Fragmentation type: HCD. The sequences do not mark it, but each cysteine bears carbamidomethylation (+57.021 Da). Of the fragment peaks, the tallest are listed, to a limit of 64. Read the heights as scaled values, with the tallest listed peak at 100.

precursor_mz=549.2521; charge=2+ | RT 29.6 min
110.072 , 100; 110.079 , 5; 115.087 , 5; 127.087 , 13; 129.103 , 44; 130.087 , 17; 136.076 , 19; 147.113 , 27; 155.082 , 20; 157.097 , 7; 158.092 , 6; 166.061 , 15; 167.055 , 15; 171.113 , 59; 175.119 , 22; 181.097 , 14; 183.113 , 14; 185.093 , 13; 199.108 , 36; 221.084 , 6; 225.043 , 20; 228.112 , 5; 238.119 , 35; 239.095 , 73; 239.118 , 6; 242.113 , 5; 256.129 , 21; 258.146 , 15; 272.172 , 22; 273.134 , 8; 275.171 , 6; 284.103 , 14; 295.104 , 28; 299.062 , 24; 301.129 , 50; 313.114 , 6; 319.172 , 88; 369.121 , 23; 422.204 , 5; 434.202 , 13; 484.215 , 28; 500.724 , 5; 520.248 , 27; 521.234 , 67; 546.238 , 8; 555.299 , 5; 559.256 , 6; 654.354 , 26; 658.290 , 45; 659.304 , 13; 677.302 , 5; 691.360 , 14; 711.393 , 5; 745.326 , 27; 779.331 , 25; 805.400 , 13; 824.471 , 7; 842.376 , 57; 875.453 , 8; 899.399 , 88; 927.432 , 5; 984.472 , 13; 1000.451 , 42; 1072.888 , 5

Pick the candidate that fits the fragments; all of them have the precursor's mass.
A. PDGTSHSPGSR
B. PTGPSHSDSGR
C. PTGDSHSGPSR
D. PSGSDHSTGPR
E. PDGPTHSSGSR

B; PTGPSHSDSGR. b and y ion matches: 5 for A, 13 for B, 7 for C, 6 for D and 5 for E.

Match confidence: very strong
Fragment assignments: 110.072 -> imm. H; 127.087 -> internal-GP-CO; 155.082 -> internal-GP; 157.097 -> internal-PS-CO; 158.092 -> y1-NH3; 171.113 -> a2; 175.119 -> y1; 181.097 -> b2-H2O; 185.093 -> internal-PS; 199.108 -> b2; 238.119 -> b3-H2O; 242.113 -> internal-GPS; 256.129 -> b3; 319.172 -> y3; 422.204 -> b5-H2O; 434.202 -> y4; 500.724 -> y10(2+); 521.234 -> y5; 658.290 -> y6; 745.326 -> y7; 779.331 -> b8; 842.376 -> y8; 899.399 -> y9; 1000.451 -> y10